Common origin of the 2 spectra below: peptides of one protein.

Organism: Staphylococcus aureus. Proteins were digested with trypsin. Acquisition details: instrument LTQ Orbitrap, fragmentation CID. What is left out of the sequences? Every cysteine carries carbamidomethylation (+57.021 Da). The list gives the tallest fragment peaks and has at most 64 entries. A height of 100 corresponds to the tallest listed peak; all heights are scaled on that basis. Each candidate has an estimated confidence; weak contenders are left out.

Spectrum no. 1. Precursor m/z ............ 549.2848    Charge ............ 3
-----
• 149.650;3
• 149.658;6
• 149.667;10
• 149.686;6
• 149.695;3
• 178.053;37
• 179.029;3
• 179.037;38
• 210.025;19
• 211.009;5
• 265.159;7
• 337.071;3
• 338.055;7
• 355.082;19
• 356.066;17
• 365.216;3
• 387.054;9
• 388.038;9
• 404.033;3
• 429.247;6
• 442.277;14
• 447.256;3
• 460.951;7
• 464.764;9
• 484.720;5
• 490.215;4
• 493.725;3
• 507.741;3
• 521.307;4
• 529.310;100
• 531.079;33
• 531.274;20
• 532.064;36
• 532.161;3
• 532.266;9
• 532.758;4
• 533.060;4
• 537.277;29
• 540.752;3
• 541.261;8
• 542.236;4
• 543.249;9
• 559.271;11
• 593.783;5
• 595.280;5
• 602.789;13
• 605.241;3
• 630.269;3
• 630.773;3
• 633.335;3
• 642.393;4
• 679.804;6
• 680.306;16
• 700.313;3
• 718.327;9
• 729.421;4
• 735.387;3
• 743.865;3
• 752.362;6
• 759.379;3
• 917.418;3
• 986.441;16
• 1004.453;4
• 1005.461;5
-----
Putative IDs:
1. GTTTEDIAQSISPGLR | 0.99
Identified fragments:
442.28,y4
529.31,y5
265.16,y5 2+
642.39,y6
729.42,y7
365.22,y7 2+
429.25,y8 2+
464.76,y9 2+
521.31,y10 2+
490.22,b5
605.24,b6
718.33,b7
917.42,b9
1004.45,b10
735.39,y14-H2O 2+
700.31,b7-H2O
986.44,b10-H2O
1005.46,b10 isotope

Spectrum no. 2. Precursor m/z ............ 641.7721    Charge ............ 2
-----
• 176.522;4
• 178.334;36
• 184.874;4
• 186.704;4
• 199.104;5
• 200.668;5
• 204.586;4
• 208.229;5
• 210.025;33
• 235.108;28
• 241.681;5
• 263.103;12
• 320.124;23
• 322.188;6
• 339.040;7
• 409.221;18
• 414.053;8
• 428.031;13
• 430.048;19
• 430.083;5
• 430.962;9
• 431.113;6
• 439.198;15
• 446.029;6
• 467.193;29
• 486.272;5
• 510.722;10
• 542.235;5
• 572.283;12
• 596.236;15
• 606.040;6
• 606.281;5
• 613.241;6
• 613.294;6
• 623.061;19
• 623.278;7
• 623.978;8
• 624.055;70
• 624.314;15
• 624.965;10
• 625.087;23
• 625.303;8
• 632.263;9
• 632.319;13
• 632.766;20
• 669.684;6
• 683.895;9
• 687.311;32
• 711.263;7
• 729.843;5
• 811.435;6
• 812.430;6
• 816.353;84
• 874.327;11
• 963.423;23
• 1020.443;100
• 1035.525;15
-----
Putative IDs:
1. DFGFEDYSFR | 0.99
Identified fragments:
322.19,y2
409.22,y3
572.28,y4
687.31,y5
816.35,y6
963.42,y7
1020.44,y8
510.72,y8 2+
263.10,b2
320.12,b3
467.19,b4
596.24,b5
711.26,b6
874.33,b7
235.11,a2
439.20,a4
632.77,prec-H2O 2+

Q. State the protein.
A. Threonine--tRNA ligase (thrS, P67584).

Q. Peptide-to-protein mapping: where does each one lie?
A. GTTTEDIAQSISPGLR (19-34), DFGFEDYSFR (412-421).

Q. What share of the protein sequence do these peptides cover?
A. They cover 26 of 645 residues (4%).